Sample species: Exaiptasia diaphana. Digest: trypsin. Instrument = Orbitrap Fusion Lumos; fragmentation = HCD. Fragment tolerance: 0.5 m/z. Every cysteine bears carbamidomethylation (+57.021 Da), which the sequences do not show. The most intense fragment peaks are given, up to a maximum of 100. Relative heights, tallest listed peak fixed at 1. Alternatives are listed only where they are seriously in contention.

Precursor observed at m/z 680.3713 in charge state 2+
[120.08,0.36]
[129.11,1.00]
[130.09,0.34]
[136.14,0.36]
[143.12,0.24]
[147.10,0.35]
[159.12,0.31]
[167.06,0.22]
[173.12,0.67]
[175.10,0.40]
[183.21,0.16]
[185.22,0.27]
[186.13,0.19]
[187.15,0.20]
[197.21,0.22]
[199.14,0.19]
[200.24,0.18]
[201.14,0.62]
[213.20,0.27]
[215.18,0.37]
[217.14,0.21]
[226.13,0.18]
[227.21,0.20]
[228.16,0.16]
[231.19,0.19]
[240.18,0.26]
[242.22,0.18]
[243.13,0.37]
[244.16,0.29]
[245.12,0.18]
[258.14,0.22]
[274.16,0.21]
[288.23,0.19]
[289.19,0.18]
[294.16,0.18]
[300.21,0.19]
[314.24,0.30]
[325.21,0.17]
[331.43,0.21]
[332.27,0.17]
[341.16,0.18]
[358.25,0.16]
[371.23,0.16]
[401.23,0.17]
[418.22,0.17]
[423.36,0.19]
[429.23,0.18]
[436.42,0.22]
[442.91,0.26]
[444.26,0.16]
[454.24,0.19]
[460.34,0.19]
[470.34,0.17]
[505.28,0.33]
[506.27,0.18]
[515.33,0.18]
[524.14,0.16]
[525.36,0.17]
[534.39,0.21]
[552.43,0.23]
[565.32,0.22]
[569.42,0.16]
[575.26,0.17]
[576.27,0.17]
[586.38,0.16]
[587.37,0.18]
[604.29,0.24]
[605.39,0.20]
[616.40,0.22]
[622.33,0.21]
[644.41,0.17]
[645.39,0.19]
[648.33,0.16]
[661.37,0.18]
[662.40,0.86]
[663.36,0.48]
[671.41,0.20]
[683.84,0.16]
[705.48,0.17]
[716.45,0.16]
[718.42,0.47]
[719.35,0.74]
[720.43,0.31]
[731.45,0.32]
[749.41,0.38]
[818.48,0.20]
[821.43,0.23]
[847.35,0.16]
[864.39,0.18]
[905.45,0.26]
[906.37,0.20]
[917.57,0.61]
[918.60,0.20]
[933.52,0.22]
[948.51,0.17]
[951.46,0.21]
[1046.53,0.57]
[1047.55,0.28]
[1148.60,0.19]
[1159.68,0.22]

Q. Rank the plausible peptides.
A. SLIEGESAIELAK
Conf.: near certain, 99%

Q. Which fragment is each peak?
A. 147.10 -> y1+ | 460.34 -> y4+ | 644.41 -> y6+ | 731.45 -> y7+ | 917.57 -> y9+ | 1046.53 -> y10+ | 1159.68 -> y11+ | 201.14 -> b2+ | 314.24 -> b3+ | 716.45 -> b7+ | 129.11 -> y1-H2O+ | 183.21 -> b2-H2O+ | 173.12 -> a2+ | 671.41 -> parent-H2O++ | 918.60 -> y9+ isotope | 1047.55 -> y10+ isotope

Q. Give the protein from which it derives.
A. Major vault protein (A0A913WX96), residues 731 to 743.

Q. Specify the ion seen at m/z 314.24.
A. The peak at m/z 314.24 is assigned to b3+, which represents the first 3 residues (SLI), charge 1+.

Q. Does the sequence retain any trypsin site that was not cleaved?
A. There are none.

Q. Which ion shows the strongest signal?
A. Assignment for m/z 129.11: y1-H2O+, i.e. the last residue (K), charge 1+ after loss of water.